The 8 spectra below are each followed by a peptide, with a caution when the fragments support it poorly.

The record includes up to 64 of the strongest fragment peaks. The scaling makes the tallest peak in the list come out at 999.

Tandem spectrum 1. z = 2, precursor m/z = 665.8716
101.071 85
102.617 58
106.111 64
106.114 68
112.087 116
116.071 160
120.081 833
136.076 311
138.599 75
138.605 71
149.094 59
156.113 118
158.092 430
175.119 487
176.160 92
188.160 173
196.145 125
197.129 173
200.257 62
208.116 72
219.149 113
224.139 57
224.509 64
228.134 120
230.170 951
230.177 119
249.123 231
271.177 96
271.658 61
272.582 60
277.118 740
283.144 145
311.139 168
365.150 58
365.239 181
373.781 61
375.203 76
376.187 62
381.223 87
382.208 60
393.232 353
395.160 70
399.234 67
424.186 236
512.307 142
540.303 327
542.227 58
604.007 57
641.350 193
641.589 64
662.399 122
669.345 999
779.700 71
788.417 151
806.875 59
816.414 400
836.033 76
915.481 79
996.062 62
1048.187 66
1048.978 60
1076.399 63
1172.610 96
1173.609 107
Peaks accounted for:
* 175.12 = y1+ +R
* 662.40 = y5+
* 393.23 = b1+ +[+229.1629]-Y
* 540.30 = b2+ +F
* 669.35 = b3+ +E
* 816.41 = b4+ +F
* 915.48 = b5+ +V
* 158.09 = y1-NH3+
* 271.18 = y2-NH3+
* 399.23 = y3-NH3+
* 365.24 = a1+
* 512.31 = a2+
* 641.35 = a3+
* 788.42 = a4+
* 228.13 = int(VQ)
* 249.12 = int(FE-CO)
* 277.12 = int(FE)
* 375.20 = int(FVQ)
* 376.19 = int(EFV)
* 424.19 = int(FEF)
* 101.07 = imm(Q)
* 112.09 = imm(R-NH3)
* 120.08 = imm(F)
* 136.08 = imm(Y)
* 230.17 = intact tag
Putative IDs:
  [+229.1629]-YFEFVQIR [confident]
Formula: C62[13C]4H96N13[15N]O15; Theoretical neutral mass: 1329.7284 Da; Precursor error: +0.2 ppm; Explained intensity: 70%; Backbone bonds with an ion: 6 of 7; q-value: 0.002; Residues whose order the peaks leave open: Q6-I7

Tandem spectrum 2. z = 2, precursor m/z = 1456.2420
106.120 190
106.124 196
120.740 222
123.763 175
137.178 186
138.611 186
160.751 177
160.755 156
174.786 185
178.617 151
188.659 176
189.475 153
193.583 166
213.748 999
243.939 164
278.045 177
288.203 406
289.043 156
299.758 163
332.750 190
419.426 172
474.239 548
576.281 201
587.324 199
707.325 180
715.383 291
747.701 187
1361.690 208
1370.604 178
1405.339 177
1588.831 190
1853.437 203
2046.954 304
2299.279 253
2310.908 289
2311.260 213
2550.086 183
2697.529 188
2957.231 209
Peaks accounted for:
* 288.20 = y2+ +LR
* 474.24 = b2+ +[+229.1629]-ED
* 587.32 = b3+ +L
* 715.38 = b4+ +Q
Putative IDs:
  [+229.1629]-EDLQLIAISDDSFLTLMTESGDLR [possible]

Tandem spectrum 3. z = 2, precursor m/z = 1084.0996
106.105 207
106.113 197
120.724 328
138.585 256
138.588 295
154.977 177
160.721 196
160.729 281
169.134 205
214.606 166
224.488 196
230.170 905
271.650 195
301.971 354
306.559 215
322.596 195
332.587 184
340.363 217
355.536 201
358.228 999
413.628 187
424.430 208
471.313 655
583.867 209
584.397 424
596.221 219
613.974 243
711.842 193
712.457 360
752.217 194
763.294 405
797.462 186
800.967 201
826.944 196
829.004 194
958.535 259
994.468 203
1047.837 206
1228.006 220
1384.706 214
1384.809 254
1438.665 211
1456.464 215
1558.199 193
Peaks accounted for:
* 958.54 = y8+
* 1384.71 = y12+
* 358.23 = b1+ +[+229.1629]-Q
* 471.31 = b2+ +L
* 584.40 = b3+ +L
* 712.46 = b4+ +Q
* 230.17 = intact tag
Putative IDs:
  [+229.1629]-QLLQAPVDDAQEILQTR [probable]
Formula: C91[13C]4H160N25[15N]O31; Theoretical neutral mass: 2166.1847 Da; Precursor error: -0.0 ppm; Explained intensity: 32%; Backbone bonds with an ion: 6 of 16; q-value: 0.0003; Residues whose order the peaks leave open: P6-D9, A10-R17

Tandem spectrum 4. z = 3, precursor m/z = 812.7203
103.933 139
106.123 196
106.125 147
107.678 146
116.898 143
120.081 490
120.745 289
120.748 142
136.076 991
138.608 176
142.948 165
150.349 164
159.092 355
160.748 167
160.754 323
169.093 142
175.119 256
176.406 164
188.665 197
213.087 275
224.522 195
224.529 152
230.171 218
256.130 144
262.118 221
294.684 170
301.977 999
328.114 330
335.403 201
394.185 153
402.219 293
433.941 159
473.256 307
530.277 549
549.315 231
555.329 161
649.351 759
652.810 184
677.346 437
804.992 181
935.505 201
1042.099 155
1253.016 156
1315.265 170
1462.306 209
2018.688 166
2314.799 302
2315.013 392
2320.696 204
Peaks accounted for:
* 175.12 = y1+ +R
* 549.32 = y4+ +FNL
* 935.51 = y7+ +SWI
* 402.22 = b2+ +[+229.1629]-GD
* 473.26 = b3+ +A
* 530.28 = b4+ +G
* 677.35 = b5+ +F
* 649.35 = a5+
* 328.11 = int(PDD)
* 120.08 = imm(F)
* 136.08 = imm(Y)
* 159.09 = imm(W)
* 230.17 = intact tag
Putative IDs:
  [+229.1629]-GDAGFYGPDDYNSWIFNLR [probable]
Formula: C110[13C]4H155N26[15N]O33; Theoretical neutral mass: 2435.1385 Da; Precursor error: +0.2 ppm; Explained intensity: 41%; Backbone bonds with an ion: 7 of 18; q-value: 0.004; Residues whose order the peaks leave open: G1-D2, Y6-N12, S13-I15, F16-L18

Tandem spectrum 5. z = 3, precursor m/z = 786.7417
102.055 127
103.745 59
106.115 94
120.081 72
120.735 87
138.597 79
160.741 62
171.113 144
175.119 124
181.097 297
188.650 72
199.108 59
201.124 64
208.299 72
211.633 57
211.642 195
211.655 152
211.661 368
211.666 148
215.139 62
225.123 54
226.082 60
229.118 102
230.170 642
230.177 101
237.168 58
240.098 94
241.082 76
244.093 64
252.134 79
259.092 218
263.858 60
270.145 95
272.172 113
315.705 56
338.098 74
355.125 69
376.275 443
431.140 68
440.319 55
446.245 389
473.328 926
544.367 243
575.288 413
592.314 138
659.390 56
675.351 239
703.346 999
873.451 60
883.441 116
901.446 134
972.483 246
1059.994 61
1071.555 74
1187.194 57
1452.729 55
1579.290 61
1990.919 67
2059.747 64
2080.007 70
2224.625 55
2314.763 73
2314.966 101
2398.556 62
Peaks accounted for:
* 376.28 = y1+ +K[+229.1629]
* 473.33 = y2+ +P
* 237.17 = y2++
* 544.37 = y3+ +A
* 659.39 = y4+ +D
* 446.25 = b2+ +[+229.1629]-TD
* 575.29 = b3+ +E
* 703.35 = b4+ +Q
* 901.45 = b6+ +PT
* 972.48 = b7+ +A
* 1071.56 = b8+ +V
* 883.44 = b6-H2O+
* 675.35 = a4+
* 873.45 = a6+
* 171.11 = int(AV)
* 181.10 = int(PT-H2O)
* 199.11 = int(PT)
* 201.12 = int(VE-CO)
* 229.12 = int(VE)
* 241.08 = int(EE-H2O)
* 244.09 = int(QD)
* 252.13 = int(PTA-H2O)
* 259.09 = int(EE)
* 270.15 = int(PTA)
* 102.06 = imm(E)
* 230.17 = intact tag
Putative IDs:
  [+229.1629]-TDEQPTAVEEIEQDAPK[+229.1629] [confident]
Formula: C95[13C]8H166N22[15N]2O38; Theoretical neutral mass: 2357.2004 Da; Precursor error: +1.2 ppm; Explained intensity: 65%; Backbone bonds with an ion: 10 of 16; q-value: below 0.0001; Residues whose order the peaks leave open: T1-D2, P5-T6, E9-Q13

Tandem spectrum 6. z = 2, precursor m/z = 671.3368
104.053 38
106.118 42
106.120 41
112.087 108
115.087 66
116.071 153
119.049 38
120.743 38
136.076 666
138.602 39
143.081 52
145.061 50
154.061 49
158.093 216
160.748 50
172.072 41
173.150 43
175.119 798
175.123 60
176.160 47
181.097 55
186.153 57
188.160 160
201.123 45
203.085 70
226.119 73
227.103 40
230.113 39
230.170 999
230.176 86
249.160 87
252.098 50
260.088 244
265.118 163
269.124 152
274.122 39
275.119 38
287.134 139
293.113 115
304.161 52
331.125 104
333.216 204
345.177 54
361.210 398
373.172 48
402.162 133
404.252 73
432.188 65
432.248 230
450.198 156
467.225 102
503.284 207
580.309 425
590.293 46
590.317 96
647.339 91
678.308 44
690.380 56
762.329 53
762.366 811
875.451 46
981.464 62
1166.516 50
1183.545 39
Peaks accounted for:
* 175.12 = y1+ +R
* 304.16 = y2+ +E
* 467.23 = y3+ +Y
* 580.31 = y4+ +I
* 981.46 = y9+
* 361.21 = b1+ +[+229.1629]-M
* 432.25 = b2+ +A
* 503.28 = b3+ +A
* 590.32 = b4+ +S
* 647.34 = b5+ +G
* 762.37 = b6+ +D
* 875.45 = b7+ +I
* 158.09 = y1-NH3+
* 287.13 = y2-NH3+
* 450.20 = y3-NH3+
* 678.31 = y5-NH3+
* 333.22 = a1+
* 404.25 = a2+
* 115.09 = int(AA-CO)
* 143.08 = int(AA)
* 145.06 = int(SG)
* 230.11 = int(AAS)
* 260.09 = int(SGD)
* 265.12 = int(YE-CO)
* 293.11 = int(YE)
* 331.13 = int(ASGD)
* 373.17 = int(SGDI)
* 104.05 = imm(M)
* 112.09 = imm(R-NH3)
* 136.08 = imm(Y)
* 230.17 = intact tag
Putative IDs:
  [+229.1629]-MAASGDIYER [confident]
Formula: C54[13C]4H93N14[15N]O19S; Theoretical neutral mass: 1340.6597 Da; Precursor error: -0.5 ppm; Explained intensity: 77%; Backbone bonds with an ion: 9 of 9; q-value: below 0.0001; Residues whose order the peaks leave open: none

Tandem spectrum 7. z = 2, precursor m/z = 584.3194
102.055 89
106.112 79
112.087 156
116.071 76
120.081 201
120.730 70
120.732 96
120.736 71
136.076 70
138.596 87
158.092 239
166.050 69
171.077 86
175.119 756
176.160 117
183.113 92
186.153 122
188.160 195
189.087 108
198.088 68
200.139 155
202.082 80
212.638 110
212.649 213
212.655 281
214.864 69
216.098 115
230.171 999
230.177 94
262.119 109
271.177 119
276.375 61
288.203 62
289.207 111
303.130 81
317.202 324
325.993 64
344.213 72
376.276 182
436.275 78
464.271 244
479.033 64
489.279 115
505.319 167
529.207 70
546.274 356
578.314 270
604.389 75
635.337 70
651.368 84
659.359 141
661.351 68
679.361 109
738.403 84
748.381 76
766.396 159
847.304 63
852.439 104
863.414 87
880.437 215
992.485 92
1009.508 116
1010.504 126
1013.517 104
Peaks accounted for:
* 175.12 = y1+ +R
* 288.20 = y2+ +L
* 489.28 = y4+ +SN
* 317.20 = b1+ +[+229.1629]-S
* 464.27 = b2+ +F
* 578.31 = b3+ +N
* 679.36 = b4+ +T
* 766.40 = b5+ +S
* 880.44 = b6+ +N
* 158.09 = y1-NH3+
* 271.18 = y2-NH3+
* 661.35 = b4-H2O+
* 748.38 = b5-H2O+
* 863.41 = b6-NH3+
* 289.21 = a1+
* 436.28 = a2+
* 651.37 = a4+
* 738.40 = a5+
* 852.44 = a6+
* 303.13 = int(NTS)
* 112.09 = imm(R-NH3)
* 120.08 = imm(F)
* 230.17 = intact tag
Putative IDs:
  [+229.1629]-SFNTSNLR [confident]
Formula: C47[13C]4H83N14[15N]O16; Theoretical neutral mass: 1166.6247 Da; Precursor error: -0.4 ppm; Explained intensity: 51%; Backbone bonds with an ion: 7 of 7; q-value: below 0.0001; Residues whose order the peaks leave open: none

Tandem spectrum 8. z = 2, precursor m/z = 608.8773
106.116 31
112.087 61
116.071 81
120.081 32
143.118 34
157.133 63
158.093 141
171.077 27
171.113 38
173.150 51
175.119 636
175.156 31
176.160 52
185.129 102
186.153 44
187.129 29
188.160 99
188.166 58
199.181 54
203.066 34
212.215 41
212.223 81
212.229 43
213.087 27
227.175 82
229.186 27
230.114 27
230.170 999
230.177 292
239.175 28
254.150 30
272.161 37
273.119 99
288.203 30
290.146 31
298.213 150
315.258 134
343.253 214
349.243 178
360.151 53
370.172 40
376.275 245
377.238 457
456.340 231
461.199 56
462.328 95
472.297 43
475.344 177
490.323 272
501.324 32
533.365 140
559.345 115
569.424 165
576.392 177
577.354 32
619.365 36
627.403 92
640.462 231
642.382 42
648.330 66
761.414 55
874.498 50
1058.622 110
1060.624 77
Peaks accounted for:
* 175.12 = y1+ +R
* 290.15 = y2+ +D
* 648.33 = y6+
* 761.41 = y7+ +I
* 874.50 = y8+ +L
* 343.25 = b1+ +[+229.1629]-L
* 456.34 = b2+ +L
* 569.42 = b3+ +I
* 640.46 = b4+ +A
* 158.09 = y1-NH3+
* 273.12 = y2-NH3+
* 360.15 = y3-NH3+
* 461.20 = y4-NH3+
* 315.26 = a1+
* 254.15 = int(AVT-H2O)
* 272.16 = int(AVT)
* 298.21 = int(LIA)
* 112.09 = imm(R-NH3)
* 230.17 = intact tag
Putative IDs:
  [+229.1629]-LLIAVTSDR [confident]
Formula: C51[13C]4H98N13[15N]O16; Theoretical neutral mass: 1215.7390 Da; Precursor error: +0.9 ppm; Explained intensity: 47%; Backbone bonds with an ion: 6 of 8; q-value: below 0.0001; Residues whose order the peaks leave open: V5-S7

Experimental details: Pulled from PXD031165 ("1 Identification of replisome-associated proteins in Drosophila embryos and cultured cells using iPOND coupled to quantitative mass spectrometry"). Sample origin: Drosophila melanogaster. The sample: material: whole embryos; time: 3-5 h after egg laying (post-MZT); extract: iPOND streptavidin pull-down of EdU-labelled nascent chromatin; multiplexed conditions: EdU pulse and thymidine chase replicates. For digestion, trypsin was used. Fragmentation technique: HCD.